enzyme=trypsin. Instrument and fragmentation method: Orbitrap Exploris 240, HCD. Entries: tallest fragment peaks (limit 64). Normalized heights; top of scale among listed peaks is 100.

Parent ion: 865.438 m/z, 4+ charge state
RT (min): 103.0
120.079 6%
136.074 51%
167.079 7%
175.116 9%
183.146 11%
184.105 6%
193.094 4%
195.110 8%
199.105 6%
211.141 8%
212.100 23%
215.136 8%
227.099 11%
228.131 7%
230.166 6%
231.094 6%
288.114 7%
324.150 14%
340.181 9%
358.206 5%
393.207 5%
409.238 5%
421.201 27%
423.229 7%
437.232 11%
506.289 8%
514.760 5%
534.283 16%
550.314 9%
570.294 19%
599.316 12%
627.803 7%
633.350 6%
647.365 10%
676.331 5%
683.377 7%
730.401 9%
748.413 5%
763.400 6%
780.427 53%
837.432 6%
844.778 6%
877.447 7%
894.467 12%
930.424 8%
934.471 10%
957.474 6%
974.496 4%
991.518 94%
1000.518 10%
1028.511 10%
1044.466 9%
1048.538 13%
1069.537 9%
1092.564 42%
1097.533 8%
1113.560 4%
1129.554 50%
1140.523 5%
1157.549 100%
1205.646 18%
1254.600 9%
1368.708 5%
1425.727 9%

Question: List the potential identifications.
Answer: INSQRPFNAEPPPELLTEGYITPNPIFFTR, very strong, 99%

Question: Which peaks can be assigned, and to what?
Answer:
1157.549  b10
991.518  y8
780.427  y6
136.074  Imm-Y
1129.554  a10
1092.564  y9
421.201  int(EPPP)
212.100  int(PN)
570.294  y4
1205.646  y10
534.283  int(PPPEL)
324.150  int(EPP)
894.467  y7
599.316  b5
437.232  int(PPEL)
183.146  int(PI-CO)
227.099  int(EP)
647.365  int(PPPELL)
1028.511  b9
1000.518  a9
340.181  int(PEL)
1254.600  b11
175.116  y1
1425.727  y12
550.314  int(PPELL)
195.110  int(PP)
215.136  int(LT)
211.141  int(PI)
877.447  y7-NH3
288.114  int(TEG)
423.229  y3
228.131  b2
627.803  b11^2
683.377  y5
120.079  Imm-F
231.094  int(TE)
957.474  b8
199.105  int(TP)
763.400  y6-NH3
184.105  int(PN-CO)
1140.523  b10-NH3
514.760  b9^2
1368.708  y11
358.206  int(PIF)
676.331  b12^2
974.496  y8-NH3